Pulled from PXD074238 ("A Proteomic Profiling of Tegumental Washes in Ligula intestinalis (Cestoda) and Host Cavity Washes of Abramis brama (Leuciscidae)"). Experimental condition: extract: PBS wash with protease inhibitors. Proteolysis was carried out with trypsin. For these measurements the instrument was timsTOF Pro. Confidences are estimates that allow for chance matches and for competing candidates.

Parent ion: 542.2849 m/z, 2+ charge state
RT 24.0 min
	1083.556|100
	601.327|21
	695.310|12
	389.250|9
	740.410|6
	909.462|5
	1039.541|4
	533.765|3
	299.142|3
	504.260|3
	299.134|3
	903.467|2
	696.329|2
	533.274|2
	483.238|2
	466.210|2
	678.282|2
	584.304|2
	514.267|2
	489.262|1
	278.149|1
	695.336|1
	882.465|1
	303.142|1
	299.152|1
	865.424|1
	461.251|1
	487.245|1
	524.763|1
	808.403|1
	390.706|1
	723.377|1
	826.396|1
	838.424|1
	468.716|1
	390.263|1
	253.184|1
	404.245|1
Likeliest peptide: YYRPDLTR
Reliability: good, 95%
Alternatives: none
Mods: none | Formula: C49H74N14O14 | Intensity explained: 84% | Bond coverage: 4 of 7 | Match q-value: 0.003 | Observed mass: 1082.555 Da | Stretches of unproven order: Y1-R3, P4-D5
Labelled peaks: [(299.142, "a2"), (389.250, "y3"), (466.210, "b3-NH3"), (483.238, "b3"), (487.245, "y4-NH3"), (533.274, "prec-H2O++"), (533.765, "prec-NH3++"), (584.304, "y5-NH3"), (601.327, "y5"), (678.282, "b5-NH3"), (695.310, "b5"), (740.410, "y6-NH3"), (808.403, "b6"), (903.467, "y7-NH3"), (909.462, "b7"), (1083.556, "prec")]